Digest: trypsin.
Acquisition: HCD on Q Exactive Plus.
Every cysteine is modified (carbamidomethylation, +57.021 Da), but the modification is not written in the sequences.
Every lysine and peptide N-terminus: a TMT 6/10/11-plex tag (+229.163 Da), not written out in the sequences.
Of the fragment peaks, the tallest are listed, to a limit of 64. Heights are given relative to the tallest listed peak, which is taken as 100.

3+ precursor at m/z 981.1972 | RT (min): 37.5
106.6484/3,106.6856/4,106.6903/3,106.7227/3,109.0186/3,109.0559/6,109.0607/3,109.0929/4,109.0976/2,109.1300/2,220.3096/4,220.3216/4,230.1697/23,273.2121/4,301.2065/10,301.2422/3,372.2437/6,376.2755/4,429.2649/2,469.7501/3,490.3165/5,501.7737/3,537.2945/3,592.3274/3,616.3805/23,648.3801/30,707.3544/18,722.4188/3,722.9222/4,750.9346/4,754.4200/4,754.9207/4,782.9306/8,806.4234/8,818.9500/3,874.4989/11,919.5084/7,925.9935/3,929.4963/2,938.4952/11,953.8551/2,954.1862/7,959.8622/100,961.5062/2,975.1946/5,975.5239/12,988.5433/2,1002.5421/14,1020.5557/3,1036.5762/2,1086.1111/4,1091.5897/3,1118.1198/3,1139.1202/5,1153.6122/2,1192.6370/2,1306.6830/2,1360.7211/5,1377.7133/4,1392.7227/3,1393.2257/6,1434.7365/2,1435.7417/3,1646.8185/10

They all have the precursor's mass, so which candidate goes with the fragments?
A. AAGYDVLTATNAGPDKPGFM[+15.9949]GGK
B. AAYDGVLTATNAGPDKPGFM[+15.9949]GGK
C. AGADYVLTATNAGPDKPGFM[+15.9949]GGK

Choose A, AAGYDVLTATNAGPDKPGFM[+15.9949]GGK. The matched b and y ions number 25 for A, 23 for B and 23 for C.

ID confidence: near certain, 99%
Annotation:
376.2755 → y1
490.3165 → y3
938.4952 → y7
469.7501 → y7^2
648.3801 → y8^2
754.4200 → y10^2
782.9306 → y11^2
925.9935 → y14^2
961.5062 → y15^2
1118.1198 → y18^2
301.2065 → b1
372.2437 → b2
429.2649 → b3
592.3274 → b4
707.3544 → b5
806.4234 → b6
919.5084 → b7
1020.5557 → b8
1091.5897 → b9
1192.6370 → b10
1306.6830 → b11
1377.7133 → b12
1434.7365 → b13
1646.8185 → b15
1002.5421 → b16^2
874.4989 → y7-CH4SO
616.3805 → y8-CH4SO^2
722.4188 → y10-CH4SO^2
750.9346 → y11-CH4SO^2
1086.1111 → y18-CH4SO^2
273.2121 → a1
959.8622 → prec-CH4SO^3
975.1946 → prec-H2O^3
975.5239 → prec-NH3^3
230.1697 → cleaved tag
722.9222 → y10-CH4SO^2 13C
754.9207 → y10^2 13C
1435.7417 → b13 13C